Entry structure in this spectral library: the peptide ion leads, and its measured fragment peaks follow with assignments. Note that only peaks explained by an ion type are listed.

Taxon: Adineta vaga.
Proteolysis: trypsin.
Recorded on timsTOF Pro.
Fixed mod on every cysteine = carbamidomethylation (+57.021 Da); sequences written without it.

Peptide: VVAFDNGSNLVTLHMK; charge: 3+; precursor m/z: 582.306
270.183 <9> [b3]
415.209 <30> [y3]
528.300 <33> [y4]
532.279 <14> [b5]
629.345 <100> [y5]
646.321 <9> [b6]
686.307 <9> [b7-NH3]
728.412 <93> [y6]
841.495 <24> [y7]
955.536 <29> [y8]
1042.571 <14> [y9]
1213.642 <26> [y11]
1311.640 <20> [y12-NH3]
1328.669 <15> [y12]
1475.732 <36> [y13]
1546.770 <34> [y14]
Confidence in the match: confident

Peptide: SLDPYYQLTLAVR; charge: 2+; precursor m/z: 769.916
233.129 <3> [internal-PY-CO]
261.124 <3> [internal-PY]
316.152 <7> [b3]
345.226 <4> [y3]
376.152 <4> [internal-DPY]
413.203 <4> [b4]
424.187 <4> [internal-PYY]
458.310 <5> [y4]
539.215 <2> [internal-DPYY]
552.246 <4> [internal-PYYQ]
559.357 <17> [y5]
576.267 <4> [b5]
665.333 <4> [internal-PYYQL]
672.442 <23> [y6]
739.331 <6> [b6]
800.500 <38> [y7]
867.389 <3> [b7]
946.539 <4> [y8-NH3]
963.563 <35> [y8]
980.473 <2> [b8]
1126.629 <14> [y9]
1205.659 <3> [y10-H2O]
1206.659 <3> [y10-NH3]
1223.682 <100> [y10]
1338.709 <31> [y11]
Confidence in the match: confident